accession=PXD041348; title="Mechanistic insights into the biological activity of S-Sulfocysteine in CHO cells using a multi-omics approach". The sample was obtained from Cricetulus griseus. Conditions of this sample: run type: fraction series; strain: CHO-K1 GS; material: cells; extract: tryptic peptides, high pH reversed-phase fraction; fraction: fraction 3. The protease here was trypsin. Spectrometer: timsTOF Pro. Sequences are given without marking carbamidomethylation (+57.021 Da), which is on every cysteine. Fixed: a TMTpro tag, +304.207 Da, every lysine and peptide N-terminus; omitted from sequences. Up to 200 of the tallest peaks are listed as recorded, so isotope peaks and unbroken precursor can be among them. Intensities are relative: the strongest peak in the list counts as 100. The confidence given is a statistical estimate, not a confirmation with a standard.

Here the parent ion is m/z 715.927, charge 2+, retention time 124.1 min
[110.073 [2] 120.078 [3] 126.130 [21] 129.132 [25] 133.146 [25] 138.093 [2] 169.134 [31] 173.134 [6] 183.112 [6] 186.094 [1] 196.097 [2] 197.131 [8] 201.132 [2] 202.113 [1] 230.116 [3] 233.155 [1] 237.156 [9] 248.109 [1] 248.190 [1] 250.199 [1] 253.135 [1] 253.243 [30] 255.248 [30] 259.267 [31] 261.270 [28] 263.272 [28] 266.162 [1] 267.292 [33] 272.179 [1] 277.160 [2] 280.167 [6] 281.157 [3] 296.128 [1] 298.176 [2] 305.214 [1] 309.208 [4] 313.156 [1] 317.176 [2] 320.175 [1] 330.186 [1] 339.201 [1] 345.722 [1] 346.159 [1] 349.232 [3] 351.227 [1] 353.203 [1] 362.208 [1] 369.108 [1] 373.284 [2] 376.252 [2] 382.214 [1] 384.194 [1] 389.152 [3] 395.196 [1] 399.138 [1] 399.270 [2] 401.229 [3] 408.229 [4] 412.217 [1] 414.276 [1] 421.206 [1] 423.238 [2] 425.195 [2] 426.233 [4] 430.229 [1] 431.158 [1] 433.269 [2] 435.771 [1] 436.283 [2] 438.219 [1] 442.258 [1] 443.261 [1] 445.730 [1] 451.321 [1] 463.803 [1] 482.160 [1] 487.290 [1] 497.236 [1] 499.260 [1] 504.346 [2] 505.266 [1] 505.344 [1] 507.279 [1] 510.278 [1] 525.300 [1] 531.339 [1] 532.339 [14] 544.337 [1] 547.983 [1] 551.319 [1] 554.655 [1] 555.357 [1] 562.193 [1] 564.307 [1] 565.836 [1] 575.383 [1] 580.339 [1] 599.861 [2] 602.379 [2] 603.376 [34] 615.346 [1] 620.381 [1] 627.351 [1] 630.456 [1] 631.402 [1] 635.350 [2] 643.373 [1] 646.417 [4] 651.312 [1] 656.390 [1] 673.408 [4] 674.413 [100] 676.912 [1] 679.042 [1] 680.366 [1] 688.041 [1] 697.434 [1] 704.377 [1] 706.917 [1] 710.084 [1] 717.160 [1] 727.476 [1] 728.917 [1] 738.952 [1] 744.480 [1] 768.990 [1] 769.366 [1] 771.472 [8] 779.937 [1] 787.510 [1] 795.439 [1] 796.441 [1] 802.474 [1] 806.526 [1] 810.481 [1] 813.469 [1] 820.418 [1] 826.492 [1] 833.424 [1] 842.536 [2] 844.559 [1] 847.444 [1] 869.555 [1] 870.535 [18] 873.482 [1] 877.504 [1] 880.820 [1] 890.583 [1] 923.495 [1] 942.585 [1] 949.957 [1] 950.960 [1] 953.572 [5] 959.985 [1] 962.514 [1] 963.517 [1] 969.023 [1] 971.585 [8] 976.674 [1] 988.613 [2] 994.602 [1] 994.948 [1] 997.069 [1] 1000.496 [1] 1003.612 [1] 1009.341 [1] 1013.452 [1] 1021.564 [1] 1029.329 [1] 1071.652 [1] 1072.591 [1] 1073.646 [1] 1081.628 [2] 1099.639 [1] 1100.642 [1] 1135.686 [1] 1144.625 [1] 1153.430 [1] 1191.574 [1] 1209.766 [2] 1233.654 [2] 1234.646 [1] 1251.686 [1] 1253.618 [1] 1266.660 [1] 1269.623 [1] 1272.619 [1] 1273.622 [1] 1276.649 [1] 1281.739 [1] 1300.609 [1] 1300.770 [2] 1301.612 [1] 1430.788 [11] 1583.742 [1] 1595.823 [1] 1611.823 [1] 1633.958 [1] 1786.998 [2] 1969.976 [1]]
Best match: AGVAAPVTQVTL - confident, 99%
Modified residues: only the fixed ones
Chemical formula: C58[13C]7H112N14[15N]2O19
Bond coverage: 9 of 11
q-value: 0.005
Peptide ends: one end was not made by the enzyme
Peak labels: 126.130: reporter; 129.132: reporter; 133.146: reporter; 280.167: internal PVT-H2O; 298.176: internal PVT; 305.214: tag ion; 339.201: internal VAAP; 376.252: b1; 426.233: internal PVTQ; 430.229: internal TQVT; 433.269: b2; 442.258: y4-H2O; 504.346: a3; 525.300: internal PVTQV; 532.339: b3; 575.383: a4; 603.376: b4; 643.373: y6-NH3; 646.417: a5; 674.413: b5; 706.917: parent-H2O^2; 771.472: b6; 810.481: y8-H2O; 842.536: a7; 870.535: b7; 953.572: b8-H2O; 971.585: b8; 1071.652: a9; 1081.628: b9-H2O; 1099.639: b9; 1100.642: b9 M+1; 1281.739: b11-H2O